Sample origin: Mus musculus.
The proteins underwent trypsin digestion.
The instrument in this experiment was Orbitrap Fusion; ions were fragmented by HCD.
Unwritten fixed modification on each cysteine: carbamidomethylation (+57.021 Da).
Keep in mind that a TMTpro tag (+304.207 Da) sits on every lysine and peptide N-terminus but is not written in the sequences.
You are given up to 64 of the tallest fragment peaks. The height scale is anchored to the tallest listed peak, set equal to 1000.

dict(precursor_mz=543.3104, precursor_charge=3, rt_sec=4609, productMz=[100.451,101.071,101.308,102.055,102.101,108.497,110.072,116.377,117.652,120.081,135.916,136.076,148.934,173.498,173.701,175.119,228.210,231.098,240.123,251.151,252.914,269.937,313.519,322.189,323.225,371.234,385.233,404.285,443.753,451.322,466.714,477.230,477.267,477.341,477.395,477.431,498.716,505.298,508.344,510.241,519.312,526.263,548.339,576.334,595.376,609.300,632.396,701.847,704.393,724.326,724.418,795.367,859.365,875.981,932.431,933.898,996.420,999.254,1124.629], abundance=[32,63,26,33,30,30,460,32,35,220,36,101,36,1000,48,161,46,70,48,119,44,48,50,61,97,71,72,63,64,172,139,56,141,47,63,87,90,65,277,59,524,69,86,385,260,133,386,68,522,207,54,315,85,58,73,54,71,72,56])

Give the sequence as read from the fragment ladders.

The neutral mass is 1626.909 Da for the 3+ precursor at m/z 543.3104.

y ions: C-terminus first, starting mass water plus a proton (19.018):
y1 451.322: +432.304 = K(+304.21)
y2 508.344: +57.022 = G
y3 595.376: +87.032 = S
y4 724.418: +129.042 = E
Beyond the last y ion, up to the whole peptide (MH+): 903.50 = a gap (residues unknown)

b ladder, starting at 1.007 for a proton, read from the N-terminus:
b2 477.267: +476.260 = a gap that could be D + G, after taking off the terminal +304.21
b3 576.334: +99.067 = V
b4 704.393: +128.059 = Q

Joining the ladders at b 704.393 and y 724.418: 200.11 = a gap that could be L/I + S, or T + V

These steps get as far as [476.260 Da]VQ[200.11 Da]ESGK, leaving the gaps open.

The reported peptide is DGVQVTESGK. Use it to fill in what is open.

476.260: (tmtpro)-DG, 476.256 by calculation
200.11: VT, 200.116 by calculation
Its calculated mass is 1626.907 Da, and the precursor gives 1626.909.

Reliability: confident
Fragment annotation: 704.393 b4, 576.334 b3, 508.344 y2, 595.376 y3, 451.322 y1, 477.267 b2, 548.339 a3, 101.071 Q immonium, 724.418 y4, 102.055 E immonium